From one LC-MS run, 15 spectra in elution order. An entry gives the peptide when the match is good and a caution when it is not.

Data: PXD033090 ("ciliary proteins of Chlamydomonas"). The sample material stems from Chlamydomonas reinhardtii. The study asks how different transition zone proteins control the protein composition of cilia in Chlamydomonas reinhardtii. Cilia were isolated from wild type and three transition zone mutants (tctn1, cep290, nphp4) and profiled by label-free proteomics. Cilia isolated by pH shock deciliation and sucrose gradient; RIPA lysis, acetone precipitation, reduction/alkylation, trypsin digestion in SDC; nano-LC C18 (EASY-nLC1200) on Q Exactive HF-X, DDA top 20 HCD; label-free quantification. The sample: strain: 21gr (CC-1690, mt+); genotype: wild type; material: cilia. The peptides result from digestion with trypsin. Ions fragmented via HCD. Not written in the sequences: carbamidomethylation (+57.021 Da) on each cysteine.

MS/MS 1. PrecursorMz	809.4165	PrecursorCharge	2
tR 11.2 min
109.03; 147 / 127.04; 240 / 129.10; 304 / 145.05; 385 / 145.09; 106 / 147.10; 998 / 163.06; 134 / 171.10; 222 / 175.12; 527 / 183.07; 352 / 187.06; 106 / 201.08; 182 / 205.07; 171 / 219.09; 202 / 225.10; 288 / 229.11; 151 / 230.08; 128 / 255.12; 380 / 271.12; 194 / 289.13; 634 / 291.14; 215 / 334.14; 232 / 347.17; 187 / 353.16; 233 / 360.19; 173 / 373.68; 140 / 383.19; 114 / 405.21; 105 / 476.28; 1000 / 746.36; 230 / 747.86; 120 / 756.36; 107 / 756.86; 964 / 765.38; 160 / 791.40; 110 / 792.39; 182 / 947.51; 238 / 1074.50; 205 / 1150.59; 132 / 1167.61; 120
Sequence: unidentified
Precursor neutral mass: 1616.818 Da

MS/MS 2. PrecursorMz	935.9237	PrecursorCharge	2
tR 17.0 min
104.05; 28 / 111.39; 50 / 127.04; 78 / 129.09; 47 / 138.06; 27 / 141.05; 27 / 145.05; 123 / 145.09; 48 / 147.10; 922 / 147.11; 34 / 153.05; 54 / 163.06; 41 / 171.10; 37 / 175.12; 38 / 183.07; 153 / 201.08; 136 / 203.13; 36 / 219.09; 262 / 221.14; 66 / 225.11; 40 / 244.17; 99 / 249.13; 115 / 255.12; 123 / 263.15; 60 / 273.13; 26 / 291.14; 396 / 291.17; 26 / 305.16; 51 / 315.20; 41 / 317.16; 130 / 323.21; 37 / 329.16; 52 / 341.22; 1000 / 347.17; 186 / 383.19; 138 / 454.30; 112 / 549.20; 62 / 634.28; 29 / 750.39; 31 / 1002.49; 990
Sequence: unknown
Precursor neutral mass: 1869.833 Da

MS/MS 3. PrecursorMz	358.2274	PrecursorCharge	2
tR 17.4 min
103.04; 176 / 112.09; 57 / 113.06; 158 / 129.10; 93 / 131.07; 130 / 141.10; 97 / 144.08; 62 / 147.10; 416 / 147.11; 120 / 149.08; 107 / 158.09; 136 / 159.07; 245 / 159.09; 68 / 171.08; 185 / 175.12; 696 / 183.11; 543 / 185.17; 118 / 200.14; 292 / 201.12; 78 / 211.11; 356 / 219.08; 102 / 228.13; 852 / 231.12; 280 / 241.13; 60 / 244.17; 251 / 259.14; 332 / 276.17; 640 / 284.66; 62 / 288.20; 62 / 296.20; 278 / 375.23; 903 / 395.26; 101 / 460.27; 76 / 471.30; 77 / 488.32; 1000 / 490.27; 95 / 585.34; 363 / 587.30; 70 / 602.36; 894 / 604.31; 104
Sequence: no confident match
Precursor neutral mass: 714.440 Da

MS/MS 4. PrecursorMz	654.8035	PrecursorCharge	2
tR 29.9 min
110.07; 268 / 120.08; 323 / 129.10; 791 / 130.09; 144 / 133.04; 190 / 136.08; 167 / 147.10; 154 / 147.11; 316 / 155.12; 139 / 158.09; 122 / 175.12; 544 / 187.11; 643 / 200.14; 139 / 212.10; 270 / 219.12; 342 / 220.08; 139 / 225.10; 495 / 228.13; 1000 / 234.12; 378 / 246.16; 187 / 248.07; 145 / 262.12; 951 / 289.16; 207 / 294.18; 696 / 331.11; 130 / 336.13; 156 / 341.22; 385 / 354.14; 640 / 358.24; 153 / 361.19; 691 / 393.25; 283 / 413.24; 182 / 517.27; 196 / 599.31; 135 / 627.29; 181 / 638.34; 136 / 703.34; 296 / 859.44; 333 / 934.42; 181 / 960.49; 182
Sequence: CSTTGVWTSPGR
Probability: 85%
Chemical formula: C54H85N17O19S
Calculated monoisotopic mass: 1307.5928 Da
Backbone bonds with an ion: 6 of 11
Precursor neutral mass: 1307.592 Da
Peak identities: 133.04 is a1, 158.09 is y1-NH3, 175.12 is y1, 220.08 is a2, 248.07 is b2, 331.11 is b3-H2O, 517.27 is y5, 703.34 is y6, 859.44 is y8, 960.49 is y9

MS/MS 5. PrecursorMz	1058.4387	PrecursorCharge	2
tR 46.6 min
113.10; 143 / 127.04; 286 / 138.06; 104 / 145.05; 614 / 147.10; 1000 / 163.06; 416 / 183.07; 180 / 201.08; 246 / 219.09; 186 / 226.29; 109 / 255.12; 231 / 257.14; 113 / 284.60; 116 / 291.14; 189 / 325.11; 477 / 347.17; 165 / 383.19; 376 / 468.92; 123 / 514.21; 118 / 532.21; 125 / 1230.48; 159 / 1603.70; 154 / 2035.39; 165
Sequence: not identified
Precursor neutral mass: 2114.863 Da

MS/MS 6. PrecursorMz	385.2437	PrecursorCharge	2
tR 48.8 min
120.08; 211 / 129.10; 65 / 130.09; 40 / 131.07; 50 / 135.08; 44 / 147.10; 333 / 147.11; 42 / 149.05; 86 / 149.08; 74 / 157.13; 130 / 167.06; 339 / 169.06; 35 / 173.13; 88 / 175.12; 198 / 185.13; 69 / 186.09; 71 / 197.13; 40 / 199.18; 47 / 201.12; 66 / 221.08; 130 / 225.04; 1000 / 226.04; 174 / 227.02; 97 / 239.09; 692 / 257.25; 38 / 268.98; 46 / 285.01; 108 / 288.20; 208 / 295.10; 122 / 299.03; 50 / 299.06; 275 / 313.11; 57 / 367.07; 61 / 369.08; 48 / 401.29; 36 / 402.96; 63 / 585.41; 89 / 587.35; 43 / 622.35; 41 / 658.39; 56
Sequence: unassigned
Precursor neutral mass: 768.473 Da

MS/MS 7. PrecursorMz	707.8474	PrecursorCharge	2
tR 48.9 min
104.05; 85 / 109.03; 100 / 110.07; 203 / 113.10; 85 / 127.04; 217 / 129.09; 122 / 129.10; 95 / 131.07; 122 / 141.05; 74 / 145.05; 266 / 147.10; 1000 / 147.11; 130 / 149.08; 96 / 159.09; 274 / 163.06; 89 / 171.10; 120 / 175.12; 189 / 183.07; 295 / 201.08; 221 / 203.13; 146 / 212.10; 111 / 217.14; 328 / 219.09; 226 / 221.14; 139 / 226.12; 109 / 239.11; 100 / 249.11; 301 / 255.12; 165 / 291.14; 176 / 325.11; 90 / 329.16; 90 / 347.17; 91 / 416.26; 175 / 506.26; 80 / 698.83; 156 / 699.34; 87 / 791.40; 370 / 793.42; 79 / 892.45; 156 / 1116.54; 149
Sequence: AAWGHTPYDAAVR
Probability: 85%
Chemical formula: C64H91N19O18
Calculated monoisotopic mass: 1413.6789 Da
Backbone bonds with an ion: 5 of 12
Precursor neutral mass: 1413.680 Da
Peak identities: 110.07 is immonium H, 159.09 is immonium W, 175.12 is y1, 329.16 is b3, 416.26 is y4, 506.26 is y9-H2O++, 698.83 is precursor-H2O++, 699.34 is precursor-NH3++, 791.40 is y7, 892.45 is y8

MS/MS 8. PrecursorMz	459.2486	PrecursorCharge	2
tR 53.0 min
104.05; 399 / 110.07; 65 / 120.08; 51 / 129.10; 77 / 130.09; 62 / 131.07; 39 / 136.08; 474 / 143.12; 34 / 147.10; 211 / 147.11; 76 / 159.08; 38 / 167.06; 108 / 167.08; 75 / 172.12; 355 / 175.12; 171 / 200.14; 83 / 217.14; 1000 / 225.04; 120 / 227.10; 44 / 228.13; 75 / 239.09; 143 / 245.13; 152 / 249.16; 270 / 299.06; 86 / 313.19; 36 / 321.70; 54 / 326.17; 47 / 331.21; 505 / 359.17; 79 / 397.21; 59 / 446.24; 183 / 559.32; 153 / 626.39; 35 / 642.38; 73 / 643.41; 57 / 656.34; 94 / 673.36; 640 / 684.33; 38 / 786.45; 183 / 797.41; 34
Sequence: MINVQNAK
Probability: 80%
Precursor neutral mass: 916.483 Da
Peak identities: 104.05 is immonium M, 129.10 is y1-H2O, 130.09 is y1-NH3, 147.11 is y1, 200.14 is y2-H2O, 217.14 is a2, 228.13 is int(IN), 245.13 is b2, 359.17 is b3, 559.32 is y5, 656.34 is y6-NH3, 673.36 is y6, 786.45 is y7

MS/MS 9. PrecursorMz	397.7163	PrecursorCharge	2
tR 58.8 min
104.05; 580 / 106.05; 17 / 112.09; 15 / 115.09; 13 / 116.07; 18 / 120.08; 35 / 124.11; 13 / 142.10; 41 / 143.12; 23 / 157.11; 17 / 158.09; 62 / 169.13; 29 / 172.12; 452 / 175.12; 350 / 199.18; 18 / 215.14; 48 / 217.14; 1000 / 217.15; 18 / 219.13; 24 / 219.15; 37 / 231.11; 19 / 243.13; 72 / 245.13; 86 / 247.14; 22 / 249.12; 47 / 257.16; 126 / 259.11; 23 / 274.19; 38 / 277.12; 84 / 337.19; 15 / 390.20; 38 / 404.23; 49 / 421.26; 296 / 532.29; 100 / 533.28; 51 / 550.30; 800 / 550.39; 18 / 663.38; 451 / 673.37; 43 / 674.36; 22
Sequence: unknown
Precursor neutral mass: 793.418 Da

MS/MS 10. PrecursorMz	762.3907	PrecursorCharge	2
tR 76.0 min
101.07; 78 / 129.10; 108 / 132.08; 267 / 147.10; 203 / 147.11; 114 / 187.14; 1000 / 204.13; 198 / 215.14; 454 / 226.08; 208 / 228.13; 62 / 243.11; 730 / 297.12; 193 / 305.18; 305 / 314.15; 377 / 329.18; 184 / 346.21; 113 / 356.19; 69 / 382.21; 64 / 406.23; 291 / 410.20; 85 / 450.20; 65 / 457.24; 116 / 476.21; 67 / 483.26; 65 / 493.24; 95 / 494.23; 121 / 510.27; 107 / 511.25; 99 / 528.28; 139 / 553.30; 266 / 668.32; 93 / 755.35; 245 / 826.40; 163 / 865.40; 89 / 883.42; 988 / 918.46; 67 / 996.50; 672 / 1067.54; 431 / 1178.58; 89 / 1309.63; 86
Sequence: no confident match
Precursor neutral mass: 1522.767 Da

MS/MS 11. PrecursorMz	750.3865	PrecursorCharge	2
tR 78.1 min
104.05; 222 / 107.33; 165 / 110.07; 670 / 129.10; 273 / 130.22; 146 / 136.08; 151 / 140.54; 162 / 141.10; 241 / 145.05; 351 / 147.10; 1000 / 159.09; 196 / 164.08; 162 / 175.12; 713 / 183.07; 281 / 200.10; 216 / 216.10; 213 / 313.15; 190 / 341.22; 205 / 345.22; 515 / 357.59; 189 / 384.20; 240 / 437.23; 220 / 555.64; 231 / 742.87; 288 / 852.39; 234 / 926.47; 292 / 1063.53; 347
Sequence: no confident match
Precursor neutral mass: 1498.758 Da

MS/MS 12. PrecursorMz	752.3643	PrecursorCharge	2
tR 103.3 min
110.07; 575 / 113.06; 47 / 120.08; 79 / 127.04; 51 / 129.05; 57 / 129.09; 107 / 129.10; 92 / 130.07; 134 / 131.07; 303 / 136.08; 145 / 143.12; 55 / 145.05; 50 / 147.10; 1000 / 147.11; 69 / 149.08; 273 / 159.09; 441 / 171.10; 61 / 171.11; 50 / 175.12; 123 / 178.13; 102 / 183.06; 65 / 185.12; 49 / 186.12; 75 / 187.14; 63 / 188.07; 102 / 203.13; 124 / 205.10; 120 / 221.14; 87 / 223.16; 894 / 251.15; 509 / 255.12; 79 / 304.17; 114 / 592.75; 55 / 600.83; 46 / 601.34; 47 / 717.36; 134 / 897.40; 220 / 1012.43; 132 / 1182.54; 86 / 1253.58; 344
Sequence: none found
Precursor neutral mass: 1502.714 Da

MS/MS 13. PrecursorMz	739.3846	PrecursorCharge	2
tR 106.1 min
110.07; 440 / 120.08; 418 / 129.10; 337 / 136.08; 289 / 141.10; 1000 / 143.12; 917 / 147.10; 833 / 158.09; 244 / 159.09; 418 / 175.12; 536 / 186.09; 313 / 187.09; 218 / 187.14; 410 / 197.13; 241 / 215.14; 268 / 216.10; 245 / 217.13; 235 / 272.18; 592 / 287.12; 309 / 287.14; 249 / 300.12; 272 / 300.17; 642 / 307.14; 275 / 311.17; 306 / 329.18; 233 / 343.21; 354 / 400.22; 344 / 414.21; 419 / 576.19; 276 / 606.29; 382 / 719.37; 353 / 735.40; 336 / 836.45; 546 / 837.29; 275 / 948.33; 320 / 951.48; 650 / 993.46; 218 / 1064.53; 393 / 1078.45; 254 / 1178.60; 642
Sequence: LWNLDTGSTTTLR
Probability: 90%
Chemical formula: C64H104N18O22
Calculated monoisotopic mass: 1476.7573 Da
Backbone bonds with an ion: 6 of 12
Precursor neutral mass: 1476.755 Da
Peak identities: 158.09 is y1-NH3, 159.09 is immonium W, 175.12 is y1, 272.18 is a2, 300.17 is b2, 414.21 is b3, 735.40 is y7, 836.45 is y8, 951.48 is y9, 1178.60 is y11

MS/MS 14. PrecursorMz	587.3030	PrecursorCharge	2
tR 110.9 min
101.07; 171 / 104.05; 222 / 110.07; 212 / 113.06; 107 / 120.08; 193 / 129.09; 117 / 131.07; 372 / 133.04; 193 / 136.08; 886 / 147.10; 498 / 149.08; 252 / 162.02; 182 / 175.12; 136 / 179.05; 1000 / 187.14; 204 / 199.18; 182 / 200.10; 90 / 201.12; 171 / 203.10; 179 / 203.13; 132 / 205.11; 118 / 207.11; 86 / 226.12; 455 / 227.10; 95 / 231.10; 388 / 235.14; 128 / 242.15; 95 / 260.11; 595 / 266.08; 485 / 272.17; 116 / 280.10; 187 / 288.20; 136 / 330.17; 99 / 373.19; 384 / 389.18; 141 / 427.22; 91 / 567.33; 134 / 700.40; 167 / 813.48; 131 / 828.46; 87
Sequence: unidentified
Precursor neutral mass: 1172.591 Da

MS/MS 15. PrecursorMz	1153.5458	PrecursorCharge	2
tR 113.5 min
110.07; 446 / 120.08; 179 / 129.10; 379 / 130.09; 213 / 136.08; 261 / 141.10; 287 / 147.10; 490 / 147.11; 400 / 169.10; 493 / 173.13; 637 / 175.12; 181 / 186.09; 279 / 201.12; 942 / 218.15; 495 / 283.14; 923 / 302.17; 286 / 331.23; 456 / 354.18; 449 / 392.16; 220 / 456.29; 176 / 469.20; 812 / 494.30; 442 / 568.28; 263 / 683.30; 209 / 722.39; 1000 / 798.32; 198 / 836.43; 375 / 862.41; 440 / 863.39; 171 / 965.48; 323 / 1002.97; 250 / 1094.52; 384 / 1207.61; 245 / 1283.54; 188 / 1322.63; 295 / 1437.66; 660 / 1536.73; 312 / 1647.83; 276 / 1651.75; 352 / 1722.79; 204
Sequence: no confident match
Precursor neutral mass: 2305.077 Da